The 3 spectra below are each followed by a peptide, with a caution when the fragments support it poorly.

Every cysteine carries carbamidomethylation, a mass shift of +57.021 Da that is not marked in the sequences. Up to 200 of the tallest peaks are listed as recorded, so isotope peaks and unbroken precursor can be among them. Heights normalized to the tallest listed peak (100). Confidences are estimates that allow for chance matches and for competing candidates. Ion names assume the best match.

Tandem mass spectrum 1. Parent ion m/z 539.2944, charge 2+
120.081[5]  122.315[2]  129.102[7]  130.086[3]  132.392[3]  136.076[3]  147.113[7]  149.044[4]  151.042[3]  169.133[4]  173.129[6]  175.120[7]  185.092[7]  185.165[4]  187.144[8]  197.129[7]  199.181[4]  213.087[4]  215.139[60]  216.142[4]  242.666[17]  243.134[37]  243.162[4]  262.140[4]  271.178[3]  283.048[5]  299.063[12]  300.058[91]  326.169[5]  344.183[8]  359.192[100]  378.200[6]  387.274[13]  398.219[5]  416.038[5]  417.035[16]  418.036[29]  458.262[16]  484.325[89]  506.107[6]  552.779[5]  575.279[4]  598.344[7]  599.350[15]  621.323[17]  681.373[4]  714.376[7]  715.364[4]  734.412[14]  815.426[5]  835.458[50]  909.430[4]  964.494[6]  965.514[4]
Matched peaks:
  147.113 y1
  262.140 y2
  359.192 y3
  458.262 y4
  621.323 y5
  734.412 y6
  835.458 y7
  964.494 y8
  243.134 b2
  344.183 b3
  129.102 y1-H2O
  130.086 y1-NH3
  326.169 b3-H2O
  215.139 a2
  169.133 internal-VP-CO
  185.092 internal-PD-CO
  197.129 internal-VP
  213.087 internal-PD
  378.200 internal-TLY
  136.076 immonium Y
  216.142 a2 13C
Putative peptide: LETLYVPDK
Reliability: high

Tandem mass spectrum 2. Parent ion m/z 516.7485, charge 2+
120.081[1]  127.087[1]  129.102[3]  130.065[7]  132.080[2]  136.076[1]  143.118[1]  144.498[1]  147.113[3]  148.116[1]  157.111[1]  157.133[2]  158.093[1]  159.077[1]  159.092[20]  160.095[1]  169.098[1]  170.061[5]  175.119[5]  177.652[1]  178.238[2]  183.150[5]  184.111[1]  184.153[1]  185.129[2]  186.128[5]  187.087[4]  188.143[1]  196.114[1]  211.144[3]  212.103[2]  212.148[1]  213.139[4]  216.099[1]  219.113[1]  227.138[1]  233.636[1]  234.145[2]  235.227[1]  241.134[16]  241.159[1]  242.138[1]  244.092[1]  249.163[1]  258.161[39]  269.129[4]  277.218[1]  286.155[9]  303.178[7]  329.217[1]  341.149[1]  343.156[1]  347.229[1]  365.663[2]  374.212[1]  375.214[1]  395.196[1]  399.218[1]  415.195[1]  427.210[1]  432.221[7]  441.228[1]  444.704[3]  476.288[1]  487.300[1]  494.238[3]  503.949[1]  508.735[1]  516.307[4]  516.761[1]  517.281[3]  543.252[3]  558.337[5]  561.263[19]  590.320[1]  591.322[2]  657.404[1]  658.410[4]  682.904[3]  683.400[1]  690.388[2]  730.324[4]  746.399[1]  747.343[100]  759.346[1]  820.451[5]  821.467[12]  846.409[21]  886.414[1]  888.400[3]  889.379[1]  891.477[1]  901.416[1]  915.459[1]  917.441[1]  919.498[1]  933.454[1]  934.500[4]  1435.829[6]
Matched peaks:
  175.119 y1
  303.178 y2
  432.221 y3
  561.263 y4
  747.343 y5
  846.409 y6
  286.155 b2
  730.324 b5
  158.093 y1-NH3
  415.195 y3-NH3
  543.252 y4-H2O
  365.663 y5-NH3^2
  258.161 a2
  159.092 immonium W
  160.095 immonium W 13C
Putative peptide: WVWEEQR
Reliability: high

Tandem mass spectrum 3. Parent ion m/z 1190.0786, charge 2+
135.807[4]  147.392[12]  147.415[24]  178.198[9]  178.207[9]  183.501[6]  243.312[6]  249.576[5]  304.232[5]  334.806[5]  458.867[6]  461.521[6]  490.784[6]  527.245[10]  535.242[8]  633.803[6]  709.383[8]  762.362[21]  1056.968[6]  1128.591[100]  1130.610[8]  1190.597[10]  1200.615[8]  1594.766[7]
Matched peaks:
  535.242 y5
  762.362 y7
  1128.591 y11
  527.245 b6-H2O
Putative peptide: GSEASLLQSCFAPGVINIDSEGK
Reliability: low

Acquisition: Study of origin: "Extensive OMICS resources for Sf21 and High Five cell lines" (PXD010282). The study's record names Spodoptera frugiperda and Trichoplusia ni. Cleavage enzyme: trypsin. The peak lists were processed by MaxQuant, which moves fragments of known charge to their 1+ m/z.